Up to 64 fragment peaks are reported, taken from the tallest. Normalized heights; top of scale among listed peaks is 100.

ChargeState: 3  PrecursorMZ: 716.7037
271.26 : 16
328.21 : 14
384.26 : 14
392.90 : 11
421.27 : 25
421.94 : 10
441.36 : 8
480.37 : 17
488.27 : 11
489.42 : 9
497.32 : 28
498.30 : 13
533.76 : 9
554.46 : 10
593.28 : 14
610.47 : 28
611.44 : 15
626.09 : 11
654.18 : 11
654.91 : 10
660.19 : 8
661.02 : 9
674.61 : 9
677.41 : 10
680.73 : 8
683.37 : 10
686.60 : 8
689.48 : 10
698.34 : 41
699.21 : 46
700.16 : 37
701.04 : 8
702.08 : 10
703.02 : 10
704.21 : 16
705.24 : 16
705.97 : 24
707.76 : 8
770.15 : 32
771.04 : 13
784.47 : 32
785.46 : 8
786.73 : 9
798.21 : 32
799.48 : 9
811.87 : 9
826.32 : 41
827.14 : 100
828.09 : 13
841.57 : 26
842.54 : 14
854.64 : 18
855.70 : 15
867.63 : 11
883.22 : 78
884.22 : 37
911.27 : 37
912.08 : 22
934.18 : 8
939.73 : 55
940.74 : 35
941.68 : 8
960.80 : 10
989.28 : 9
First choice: GNVLIID[Carbamidomethyl]ENGPGKPPDDNVK
Assignment confidence: 25%
Next best: GNVLIIDENGPGKPPD[Carbamidomethyl]DNVK (confidence 15%); GNVLIIDENGPGKPPDD[Carbamidomethyl]NVK (confidence 15%); GNVLIIDE[Carbamidomethyl]NGPGKPPDDNVK (confidence 10%)
These differ only in where the modification sits.
Precursor neutral mass: 2147.089 Da
Labelled peaks for the leading candidate: {"883.22": "y16++", "939.73": "y17++", "826.32": "y15++", "770.15": "y14++", "784.47": "y7", "497.32": "b5", "610.47": "b6", "271.26": "b3", "384.26": "b4", "498.30": "b5 isotope", "392.90": "y7++", "989.28": "y18++", "533.76": "y10++", "785.46": "y7 isotope"}

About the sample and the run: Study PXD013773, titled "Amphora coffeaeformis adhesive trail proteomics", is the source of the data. The biological source of the sample is Amphora coffeiformis. Sample conditions: material: adhesive trail material. Proteolysis was carried out with trypsin. For these spectra the fragmentation method was CID. The fragment scans are low resolution (about ±0.5 m/z).